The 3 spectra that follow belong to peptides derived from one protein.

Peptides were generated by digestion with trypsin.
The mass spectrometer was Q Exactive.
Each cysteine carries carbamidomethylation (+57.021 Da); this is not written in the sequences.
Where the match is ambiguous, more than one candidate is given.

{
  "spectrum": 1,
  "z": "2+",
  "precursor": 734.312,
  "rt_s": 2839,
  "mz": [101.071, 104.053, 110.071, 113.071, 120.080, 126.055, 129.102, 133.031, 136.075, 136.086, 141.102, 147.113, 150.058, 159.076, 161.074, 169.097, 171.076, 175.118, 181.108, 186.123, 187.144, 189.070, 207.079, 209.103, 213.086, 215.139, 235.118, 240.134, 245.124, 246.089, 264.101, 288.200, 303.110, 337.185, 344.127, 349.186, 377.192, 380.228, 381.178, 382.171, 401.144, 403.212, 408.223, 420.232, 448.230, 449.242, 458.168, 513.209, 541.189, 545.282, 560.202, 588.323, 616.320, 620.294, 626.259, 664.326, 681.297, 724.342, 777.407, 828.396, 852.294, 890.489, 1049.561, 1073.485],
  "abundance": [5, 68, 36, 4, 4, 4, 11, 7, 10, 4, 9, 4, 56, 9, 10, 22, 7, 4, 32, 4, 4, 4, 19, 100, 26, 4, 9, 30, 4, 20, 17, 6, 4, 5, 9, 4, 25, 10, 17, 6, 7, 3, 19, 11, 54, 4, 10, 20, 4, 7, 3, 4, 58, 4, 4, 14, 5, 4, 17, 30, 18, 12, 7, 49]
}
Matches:
* HAPAAPAPDMGGMGGM (high, 99%)
Fragment annotation:
- immonium M, 104.053
- immonium H, 110.071
- int AP-CO, 141.102
- y1, 150.058
- int AP, 169.097
- a2, 181.108
- y2-H2O, 189.070
- y2, 207.079
- b2, 209.103
- int PD, 213.086
- int APA, 240.134
- y3-H2O, 246.089
- y3, 264.101
- int GGMG, 303.110
- int PAAP, 337.185
- int PDM, 344.127
- b4, 377.192
- int PAPD, 381.178
- int PAAPA, 408.223
- a5, 420.232
- b5, 448.230
- int PDMGG, 458.168
- b6, 545.282
- a7, 588.323
- b7, 616.320
- b9, 828.396
- y9, 852.294
- b12, 1073.485

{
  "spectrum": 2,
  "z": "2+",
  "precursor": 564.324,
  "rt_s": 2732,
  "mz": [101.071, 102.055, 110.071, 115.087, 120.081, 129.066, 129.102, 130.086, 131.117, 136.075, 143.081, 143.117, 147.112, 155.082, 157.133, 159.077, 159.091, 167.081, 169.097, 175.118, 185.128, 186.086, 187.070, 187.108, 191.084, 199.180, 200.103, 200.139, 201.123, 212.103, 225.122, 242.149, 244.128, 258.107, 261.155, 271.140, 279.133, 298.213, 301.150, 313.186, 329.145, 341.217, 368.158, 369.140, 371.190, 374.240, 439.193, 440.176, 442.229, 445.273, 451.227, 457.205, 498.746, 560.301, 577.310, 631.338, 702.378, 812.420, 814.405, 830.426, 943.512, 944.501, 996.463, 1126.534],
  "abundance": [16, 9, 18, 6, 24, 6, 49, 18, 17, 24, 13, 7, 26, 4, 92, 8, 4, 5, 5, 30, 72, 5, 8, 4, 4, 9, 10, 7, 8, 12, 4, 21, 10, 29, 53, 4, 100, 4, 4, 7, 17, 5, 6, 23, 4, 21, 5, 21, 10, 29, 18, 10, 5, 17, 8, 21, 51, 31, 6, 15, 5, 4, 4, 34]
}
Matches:
* ALIQAADALNK (high, 99%)
Fragment annotation:
- immonium Q, 101.071
- int AA-CO, 115.087
- y1-H2O, 129.102
- y1-NH3, 130.086
- int AA, 143.081
- y1, 147.112
- a2, 157.133
- int AD-CO, 159.077
- b2, 185.128
- int AD, 187.070
- int QA, 200.103
- int IQ, 242.149
- y2-NH3, 244.128
- int AAD, 258.107
- y2, 261.155
- int QAA, 271.140
- b3, 298.213
- int IQA, 313.186
- int AADA, 329.145
- int ADAL, 371.190
- y3, 374.240
- y4, 445.273
- y5, 560.301
- y6, 631.338
- y7, 702.378
- y8-H2O, 812.420
- y8, 830.426
- y9, 943.512

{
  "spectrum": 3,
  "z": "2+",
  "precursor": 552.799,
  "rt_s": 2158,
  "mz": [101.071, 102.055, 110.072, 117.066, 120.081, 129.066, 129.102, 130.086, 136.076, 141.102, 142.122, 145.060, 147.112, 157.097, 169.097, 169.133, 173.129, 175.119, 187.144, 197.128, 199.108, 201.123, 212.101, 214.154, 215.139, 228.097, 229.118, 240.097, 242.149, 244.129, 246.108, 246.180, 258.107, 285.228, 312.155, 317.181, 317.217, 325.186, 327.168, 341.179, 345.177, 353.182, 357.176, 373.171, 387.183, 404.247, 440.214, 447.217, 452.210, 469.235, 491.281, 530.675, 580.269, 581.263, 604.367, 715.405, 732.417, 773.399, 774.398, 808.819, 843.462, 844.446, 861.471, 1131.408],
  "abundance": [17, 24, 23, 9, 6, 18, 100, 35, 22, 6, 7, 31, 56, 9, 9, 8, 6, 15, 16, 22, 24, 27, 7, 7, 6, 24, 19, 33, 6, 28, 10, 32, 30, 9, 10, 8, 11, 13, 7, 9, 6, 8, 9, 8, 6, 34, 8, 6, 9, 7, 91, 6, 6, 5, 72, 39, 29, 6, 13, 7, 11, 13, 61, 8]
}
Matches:
* SGVEQISSAVK (high, 99%)
Fragment annotation:
- immonium Q, 101.071
- immonium E, 102.055
- a2, 117.066
- y1-H2O, 129.102
- y1-NH3, 130.086
- b2, 145.060
- y1, 147.112
- int GV, 157.097
- int IS-CO, 173.129
- int IS, 201.123
- int QI-CO, 214.154
- int SSA-H2O, 228.097
- int VE, 229.118
- int EQ-H2O, 240.097
- int QI, 242.149
- b3, 244.129
- int SSA, 246.108
- y2, 246.180
- int EQ, 258.107
- y3, 317.217
- a4, 345.177
- int VEQ, 357.176
- b4, 373.171
- y4, 404.247
- y5, 491.281
- y6, 604.367
- y7-NH3, 715.405
- y7, 732.417
- y8-H2O, 843.462
- y8-NH3, 844.446
- y8, 861.471

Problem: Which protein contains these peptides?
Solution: Chaperonin GroEL (groEL, A0AA87TFM2, Treponema medium).

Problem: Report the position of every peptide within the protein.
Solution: SGVEQISSAVK (17-27), ALIQAADALNK (417-427), HAPAAPAPDMGGMGGM (528-543).

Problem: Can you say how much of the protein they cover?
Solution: 38 of 544 residues, which is 7%.